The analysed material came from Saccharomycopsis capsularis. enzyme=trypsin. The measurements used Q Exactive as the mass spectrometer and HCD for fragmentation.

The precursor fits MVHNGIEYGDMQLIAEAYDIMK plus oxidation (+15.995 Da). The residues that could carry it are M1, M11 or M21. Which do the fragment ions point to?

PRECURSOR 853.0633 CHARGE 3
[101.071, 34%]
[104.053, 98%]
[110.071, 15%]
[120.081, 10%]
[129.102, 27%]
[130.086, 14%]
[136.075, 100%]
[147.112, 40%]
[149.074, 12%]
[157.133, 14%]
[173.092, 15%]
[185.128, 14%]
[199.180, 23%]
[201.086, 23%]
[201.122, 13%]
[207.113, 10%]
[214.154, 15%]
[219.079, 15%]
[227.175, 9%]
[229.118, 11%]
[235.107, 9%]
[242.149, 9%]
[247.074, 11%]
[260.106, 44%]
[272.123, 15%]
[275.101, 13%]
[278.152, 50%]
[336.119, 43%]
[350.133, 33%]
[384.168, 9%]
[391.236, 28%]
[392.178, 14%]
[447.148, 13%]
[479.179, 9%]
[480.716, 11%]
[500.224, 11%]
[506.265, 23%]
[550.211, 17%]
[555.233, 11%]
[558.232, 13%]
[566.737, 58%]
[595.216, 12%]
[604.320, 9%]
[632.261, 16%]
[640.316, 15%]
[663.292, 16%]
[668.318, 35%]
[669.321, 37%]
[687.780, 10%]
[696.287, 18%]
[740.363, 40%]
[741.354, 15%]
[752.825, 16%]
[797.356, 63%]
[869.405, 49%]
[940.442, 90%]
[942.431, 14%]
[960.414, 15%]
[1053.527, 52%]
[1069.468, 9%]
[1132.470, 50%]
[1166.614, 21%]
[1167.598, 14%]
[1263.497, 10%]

It sits on M1: M[+15.9949]VHNGIEYGDMQLIAEAYDIMK. On the basis of b10++ at 566.737, b7+ at 797.356 and b10+ at 1132.470, the site that fits is M1, not M11. Agreement with b10++ at 566.737, b7+ at 797.356 and y8+ at 940.442 is found for M1 but not for M21.

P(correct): 0.98
Interpreted peaks:
* 101.071 = imm Q
* 104.053 = imm M
* 110.071 = imm H
* 129.102 = y1-H2O+
* 130.086 = y1-NH3+
* 136.075 = imm Y
* 147.112 = y1+
* 157.133 = int(IA-CO)
* 173.092 = int(AE-CO)
* 185.128 = int(IA)
* 199.180 = int(LI-CO)
* 201.086 = int(AE)
* 201.122 = int(DI-CO)
* 207.113 = int(AY-CO)
* 214.154 = int(QL-CO)
* 219.079 = int(DM-CO)
* 227.175 = int(LI)
* 229.118 = int(DI)
* 235.107 = int(AY)
* 242.149 = int(QL)
* 247.074 = int(DM)
* 260.106 = int(MQ)
* 272.123 = int(AEA)
* 278.152 = y2+
* 336.119 = int(YGD)
* 350.133 = int(EYG)
* 384.168 = b3+
* 391.236 = y3+
* 392.178 = int(YDI)
* 479.179 = int(EAYD)
* 480.716 = b8++
* 500.224 = b9-H2O++
* 506.265 = y4+
* 555.233 = b5+
* 558.232 = b10-NH3++
* 566.737 = b10++
* 604.320 = b6-CH4SO+
* 632.261 = b11++
* 668.318 = b6+
* 669.321 = y5+
* 687.780 = b12-NH3++
* 696.287 = b12++
* 740.363 = y6+
* 752.825 = b13++
* 797.356 = b7+
* 869.405 = y7+
* 940.442 = y8+
* 960.414 = b8+
* 1053.527 = y9+
* 1132.470 = b10+
* 1166.614 = y10+
* 1263.497 = b11+